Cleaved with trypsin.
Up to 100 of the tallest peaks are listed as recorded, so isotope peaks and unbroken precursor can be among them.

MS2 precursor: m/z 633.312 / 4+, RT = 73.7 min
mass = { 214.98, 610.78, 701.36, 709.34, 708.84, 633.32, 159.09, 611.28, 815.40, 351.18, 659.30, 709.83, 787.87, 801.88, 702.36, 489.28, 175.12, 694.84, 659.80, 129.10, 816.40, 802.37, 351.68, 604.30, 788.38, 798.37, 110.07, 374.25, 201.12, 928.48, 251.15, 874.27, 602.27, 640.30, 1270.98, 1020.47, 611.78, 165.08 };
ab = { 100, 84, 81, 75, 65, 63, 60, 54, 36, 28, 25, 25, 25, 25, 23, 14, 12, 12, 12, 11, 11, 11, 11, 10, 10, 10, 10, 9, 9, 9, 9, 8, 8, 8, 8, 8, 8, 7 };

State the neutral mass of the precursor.
The value is 2529.219 Da, the product of (m/z − 1.00728) and 4.

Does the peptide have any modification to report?
Yes, as follows: oxidation on M3.

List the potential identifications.
HLM(ox)EISQNHNPVWINPDDAKR (99%)

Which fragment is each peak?
* 110.07 = imm H
* 159.09 = imm W
* 175.12 = y1
* 201.12 = internal-IS
* 251.15 = b2
* 351.18 = y6(2+)
* 351.68 = y6(2+) M+1
* 374.25 = y3
* 489.28 = y4
* 602.27 = b10-17(2+)
* 604.30 = y5
* 610.78 = b10(2+)
* 611.28 = b10(2+) M+1
* 611.78 = b10(2+) M+2
* 640.30 = b5
* 659.30 = b11(2+)
* 659.80 = b11(2+) M+1
* 701.36 = y6
* 702.36 = y6 M+1
* 708.84 = b12(2+)
* 709.34 = b6-18
* 798.37 = y7-17
* 801.88 = b13(2+)
* 802.37 = b13(2+) M+1
* 815.40 = y7
* 816.40 = y7 M+1
* 928.48 = y8

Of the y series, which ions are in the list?
y1, y3, y4, y5, y6, y7 and y8.

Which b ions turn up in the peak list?
b2, b5, b10, b11, b12 and b13.

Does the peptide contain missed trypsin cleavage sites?
1, C-terminal to K20.